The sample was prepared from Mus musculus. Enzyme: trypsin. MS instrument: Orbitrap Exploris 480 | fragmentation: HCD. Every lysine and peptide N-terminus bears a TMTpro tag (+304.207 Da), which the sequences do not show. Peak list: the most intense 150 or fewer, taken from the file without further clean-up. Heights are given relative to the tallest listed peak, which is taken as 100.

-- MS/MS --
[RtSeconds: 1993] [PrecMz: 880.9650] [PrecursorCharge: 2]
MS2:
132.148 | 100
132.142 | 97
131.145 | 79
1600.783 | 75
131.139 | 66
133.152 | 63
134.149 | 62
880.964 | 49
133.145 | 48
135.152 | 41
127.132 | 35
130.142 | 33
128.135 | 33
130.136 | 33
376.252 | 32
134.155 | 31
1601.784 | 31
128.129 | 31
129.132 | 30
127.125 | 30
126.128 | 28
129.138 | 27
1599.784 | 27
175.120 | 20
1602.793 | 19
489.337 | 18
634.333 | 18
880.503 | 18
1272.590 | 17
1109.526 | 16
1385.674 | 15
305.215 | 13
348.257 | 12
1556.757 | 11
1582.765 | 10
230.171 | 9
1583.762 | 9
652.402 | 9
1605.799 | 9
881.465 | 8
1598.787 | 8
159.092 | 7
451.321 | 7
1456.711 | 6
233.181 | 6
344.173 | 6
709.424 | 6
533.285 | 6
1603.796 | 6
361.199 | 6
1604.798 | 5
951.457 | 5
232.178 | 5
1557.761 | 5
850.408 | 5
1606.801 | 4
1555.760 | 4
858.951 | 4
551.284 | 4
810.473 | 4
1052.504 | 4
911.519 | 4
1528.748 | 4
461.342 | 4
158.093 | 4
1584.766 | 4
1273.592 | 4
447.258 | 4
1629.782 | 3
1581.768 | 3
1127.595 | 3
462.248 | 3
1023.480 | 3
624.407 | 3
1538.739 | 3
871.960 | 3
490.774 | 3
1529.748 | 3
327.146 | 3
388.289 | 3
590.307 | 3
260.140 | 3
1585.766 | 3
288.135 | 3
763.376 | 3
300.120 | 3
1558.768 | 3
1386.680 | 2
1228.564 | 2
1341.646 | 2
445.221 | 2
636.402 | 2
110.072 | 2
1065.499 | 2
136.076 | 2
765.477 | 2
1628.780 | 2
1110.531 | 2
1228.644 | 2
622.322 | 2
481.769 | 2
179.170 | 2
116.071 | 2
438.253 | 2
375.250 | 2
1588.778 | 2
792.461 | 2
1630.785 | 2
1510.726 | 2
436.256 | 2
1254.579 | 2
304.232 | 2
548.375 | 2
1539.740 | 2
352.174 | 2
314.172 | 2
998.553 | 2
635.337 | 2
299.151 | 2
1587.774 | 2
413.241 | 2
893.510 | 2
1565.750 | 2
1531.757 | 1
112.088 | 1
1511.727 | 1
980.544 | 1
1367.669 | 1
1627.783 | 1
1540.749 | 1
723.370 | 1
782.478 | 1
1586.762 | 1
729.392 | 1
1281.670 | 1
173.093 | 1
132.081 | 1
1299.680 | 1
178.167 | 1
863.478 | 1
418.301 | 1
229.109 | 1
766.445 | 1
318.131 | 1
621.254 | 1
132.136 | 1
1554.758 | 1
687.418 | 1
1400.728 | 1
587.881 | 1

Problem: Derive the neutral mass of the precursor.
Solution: Using (m/z − 1.00728) × 2, the mass is 1759.915 Da.

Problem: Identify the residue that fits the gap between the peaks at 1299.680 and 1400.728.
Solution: The residue matching the gap of 101.048 is threonine (T), residue mass 101.048.

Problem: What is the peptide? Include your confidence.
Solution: {"ALYGTTSETATWR": "99%"}

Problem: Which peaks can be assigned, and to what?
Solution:
  175.120 y1
  361.199 y2
  462.248 y3
  533.285 y4
  634.333 y5
  763.376 y6
  850.408 y7
  951.457 y8
  1052.504 y9
  1109.526 y10
  1272.590 y11
  1385.674 y12
  376.252 b1
  489.337 b2
  652.402 b3
  709.424 b4
  810.473 b5
  911.519 b6
  998.553 b7
  1127.595 b8
  1228.644 b9
  1299.680 b10
  1400.728 b11
  158.093 y1-NH3
  344.173 y2-NH3
  445.221 y3-NH3
  1254.579 y11-H2O
  1367.669 y12-H2O
  792.461 b5-H2O
  893.510 b6-H2O
  980.544 b7-H2O
  1281.670 b10-H2O
  348.257 a1
  461.342 a2
  624.407 a3
  782.478 a5
  871.960 prec-H2O^2
  880.964 prec^2
  173.093 internal TA
  260.140 internal TW-CO
  288.135 internal TW
  300.120 internal TSE-H2O
  318.131 internal TSE
  112.088 imm R-NH3
  136.076 imm Y
  159.092 imm W
  305.215 whole tag
  126.128 reporter
  127.125 reporter
  127.132 reporter
  128.129 reporter
  128.135 reporter
  129.132 reporter
  129.138 reporter
  130.136 reporter
  130.142 reporter
  131.139 reporter
  131.145 reporter
  132.136 reporter
  132.142 reporter
  132.148 reporter
  133.145 reporter
  133.152 reporter
  134.149 reporter
  134.155 reporter
  135.152 reporter
  635.337 y5 isotope
  881.465 prec^2 isotope
  1110.531 y10 isotope
  1273.592 y11 isotope
  1386.680 y12 isotope